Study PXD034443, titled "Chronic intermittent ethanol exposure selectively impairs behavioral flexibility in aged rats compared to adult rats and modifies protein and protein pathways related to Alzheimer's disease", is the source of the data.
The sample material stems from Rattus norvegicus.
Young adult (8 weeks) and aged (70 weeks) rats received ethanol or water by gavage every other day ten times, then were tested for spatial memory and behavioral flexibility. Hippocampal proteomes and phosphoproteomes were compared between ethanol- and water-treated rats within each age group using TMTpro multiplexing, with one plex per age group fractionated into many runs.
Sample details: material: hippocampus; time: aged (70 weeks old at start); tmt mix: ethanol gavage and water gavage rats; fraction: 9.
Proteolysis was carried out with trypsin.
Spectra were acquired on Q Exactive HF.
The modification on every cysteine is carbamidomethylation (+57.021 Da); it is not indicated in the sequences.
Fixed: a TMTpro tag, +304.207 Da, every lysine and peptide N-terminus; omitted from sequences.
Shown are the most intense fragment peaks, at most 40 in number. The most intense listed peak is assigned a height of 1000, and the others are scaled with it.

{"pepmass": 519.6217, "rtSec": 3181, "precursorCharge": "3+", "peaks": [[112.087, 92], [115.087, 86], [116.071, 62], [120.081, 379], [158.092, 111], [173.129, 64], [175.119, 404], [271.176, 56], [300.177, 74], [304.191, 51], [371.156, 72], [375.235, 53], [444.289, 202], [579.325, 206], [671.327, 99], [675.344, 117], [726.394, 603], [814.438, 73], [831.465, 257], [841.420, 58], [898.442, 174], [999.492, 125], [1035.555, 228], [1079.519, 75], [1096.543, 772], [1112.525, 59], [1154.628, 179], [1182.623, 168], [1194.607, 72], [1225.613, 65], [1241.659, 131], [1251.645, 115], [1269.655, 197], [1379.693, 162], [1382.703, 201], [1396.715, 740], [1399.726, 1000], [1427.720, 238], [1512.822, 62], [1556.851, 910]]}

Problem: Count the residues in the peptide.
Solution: A total of 11 residues.

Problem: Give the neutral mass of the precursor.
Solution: 1555.843 Da, obtained as 3 × (m/z − 1.00728).

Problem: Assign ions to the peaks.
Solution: imm. R-NH3 at 112.087 | imm. F at 120.081 | y_1-NH3+ at 158.092 | y_1+ at 175.119 | y_2-NH3+ at 271.176 | int PTGD at 371.156 | y_3+ at 375.235 | y_5+ at 579.325 | y_6+ at 726.394 | b_5-NH3+ at 814.438 | b_5+ at 831.465 | y_7+ at 841.420 | y_8+ at 898.442 | y_9+ at 999.492 | b_7+ at 1035.555 | y_10-NH3+ at 1079.519 | y_10+ at 1096.543 | a_8+ at 1154.628 | b_8+ at 1182.623 | a_9+ at 1241.659 | b_9-H2O+ at 1251.645 | b_9+ at 1269.655 | precursor+ at 1556.851

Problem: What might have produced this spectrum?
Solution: RPTGDFGFSLR - 99%

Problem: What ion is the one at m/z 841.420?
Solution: Assignment for m/z 841.420: y_7+, i.e. the last 7 residues (DFGFSLR), charge 1+.